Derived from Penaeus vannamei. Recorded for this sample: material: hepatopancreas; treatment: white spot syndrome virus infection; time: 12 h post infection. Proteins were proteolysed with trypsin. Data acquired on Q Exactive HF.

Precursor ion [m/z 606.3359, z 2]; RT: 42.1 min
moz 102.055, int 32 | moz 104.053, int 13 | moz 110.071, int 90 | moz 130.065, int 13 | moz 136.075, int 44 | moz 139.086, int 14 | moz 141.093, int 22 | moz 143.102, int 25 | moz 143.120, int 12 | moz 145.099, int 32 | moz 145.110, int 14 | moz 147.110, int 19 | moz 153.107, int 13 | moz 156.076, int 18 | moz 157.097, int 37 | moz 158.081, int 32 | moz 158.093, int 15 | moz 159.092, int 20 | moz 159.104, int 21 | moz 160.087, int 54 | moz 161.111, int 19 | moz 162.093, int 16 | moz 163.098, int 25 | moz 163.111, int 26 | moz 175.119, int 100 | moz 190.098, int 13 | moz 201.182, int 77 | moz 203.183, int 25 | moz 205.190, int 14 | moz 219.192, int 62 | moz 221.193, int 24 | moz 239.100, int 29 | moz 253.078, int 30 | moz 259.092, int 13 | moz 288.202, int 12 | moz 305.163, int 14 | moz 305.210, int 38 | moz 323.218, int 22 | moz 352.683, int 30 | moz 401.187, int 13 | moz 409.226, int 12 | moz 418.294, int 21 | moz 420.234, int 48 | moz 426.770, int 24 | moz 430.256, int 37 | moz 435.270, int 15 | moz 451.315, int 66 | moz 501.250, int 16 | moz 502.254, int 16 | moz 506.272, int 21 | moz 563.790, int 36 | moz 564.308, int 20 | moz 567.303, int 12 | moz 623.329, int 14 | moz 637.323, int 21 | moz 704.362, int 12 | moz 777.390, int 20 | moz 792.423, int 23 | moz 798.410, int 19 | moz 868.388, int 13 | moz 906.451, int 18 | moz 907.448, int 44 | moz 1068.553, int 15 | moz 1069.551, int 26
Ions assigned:
175.119,y1 +R
435.270,y3 +IF
564.308,y4 +E
777.390,b4
158.093,y1-NH3
305.163,y2-NH3
102.055,immonium E
305.210,cleaved tag
Peptide call: (+304.21)-VEDEIFR [0.90]
Modifications: an iTRAQ 8-plex tag on the N-terminus
Chemical formula: C47[13C]7H86N13[15N]O17
Explained intensity: 15%
Bond coverage: 3 of 6
Organism: Penaeus vannamei
Residues the ladder does not order: V1-D3, I5-F6